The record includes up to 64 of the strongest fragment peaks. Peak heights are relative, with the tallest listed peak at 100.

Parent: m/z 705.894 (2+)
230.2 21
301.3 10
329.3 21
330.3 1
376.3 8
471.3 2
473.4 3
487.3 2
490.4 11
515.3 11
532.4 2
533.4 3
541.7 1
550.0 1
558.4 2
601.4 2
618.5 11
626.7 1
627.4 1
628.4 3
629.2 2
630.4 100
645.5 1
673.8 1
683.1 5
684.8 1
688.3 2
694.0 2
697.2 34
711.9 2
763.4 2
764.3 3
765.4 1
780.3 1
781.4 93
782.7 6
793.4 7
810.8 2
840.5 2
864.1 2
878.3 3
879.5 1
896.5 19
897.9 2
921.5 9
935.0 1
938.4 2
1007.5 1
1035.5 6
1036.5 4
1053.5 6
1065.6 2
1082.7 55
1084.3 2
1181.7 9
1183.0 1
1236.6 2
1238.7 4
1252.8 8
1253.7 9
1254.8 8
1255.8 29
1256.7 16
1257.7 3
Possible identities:
1. (+229.16)-VWDYQNK(+229.16)	very strong, 99%
Theoretical neutral mass: 1409.7709 Da; Intensity explained: 69%; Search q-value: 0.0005; Species: Paratrimastix pyriformis
Matched peaks: 301.3 (a1) | 329.3 (b1) | 376.3 (y1) | 473.4 (y2-NH3) | 490.4 (y2) | 515.3 (b2) | 601.4 (y3-NH3) | 618.5 (y3) | 630.4 (b3) | 697.2 (precursor-H2O(2+)) | 764.3 (y4-NH3) | 765.4 (y4-NH3 M+1) | 781.4 (y4) | 793.4 (b4) | 896.5 (y5) | 921.5 (b5) | 1035.5 (b6) | 1036.5 (b6 M+1) | 1082.7 (y6)

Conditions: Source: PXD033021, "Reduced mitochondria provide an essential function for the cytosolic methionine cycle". Biological source: Paratrimastix pyriformis. Sample conditions: material: cells; tmt channels: differential centrifugation subcellular fractions (LOPIT). Digestion was done with trypsin. These are CID spectra acquired on Orbitrap Fusion. Fragment tolerance: 0.5 m/z.